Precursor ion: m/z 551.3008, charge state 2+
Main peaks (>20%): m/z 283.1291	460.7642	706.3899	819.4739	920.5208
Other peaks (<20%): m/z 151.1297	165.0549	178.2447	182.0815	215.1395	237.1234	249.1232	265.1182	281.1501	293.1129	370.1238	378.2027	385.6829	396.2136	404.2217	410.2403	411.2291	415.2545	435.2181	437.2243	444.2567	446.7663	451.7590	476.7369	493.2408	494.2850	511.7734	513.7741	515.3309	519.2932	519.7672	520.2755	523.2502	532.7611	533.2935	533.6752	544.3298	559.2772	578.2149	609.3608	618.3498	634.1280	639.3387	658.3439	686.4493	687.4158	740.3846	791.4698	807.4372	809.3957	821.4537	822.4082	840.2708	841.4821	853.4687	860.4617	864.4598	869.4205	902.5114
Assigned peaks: 182.0815 = y1+, 215.1395 = int. IT, 265.1182 = y2-H2O+, 283.1291 = y2+, 378.2027 = y3-H2O+, 396.2136 = y3+, 410.2403 = b7++, 444.2567 = b4+, 451.7590 = b8-H2O++, 460.7642 = b8++, 559.2772 = y4+, 658.3439 = y5+, 706.3899 = b6+, 819.4739 = b7+, 902.5114 = b8-H2O+, 920.5208 = b8+
Proposed peptide: SRTVVYITY
Match probability: 99%
Alternatives: none
Modifications: none
Formula: C51H80N12O15
Theoretical neutral mass: 1100.5866 Da
Explained intensity: 70%
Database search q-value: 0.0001
Species: Homo sapiens
Observed mass: 1100.587 Da
Likely also present: FTITKTVEY, charge 2, m/z 551.29; its peaks: 249.1232 = b2+, 639.3387 = y5+, 740.3846 = y6+, 791.4698 = b7+, 853.4687 = y7+

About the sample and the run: Taxon: Homo sapiens. Protease: none. Note that fragmentation was by CID.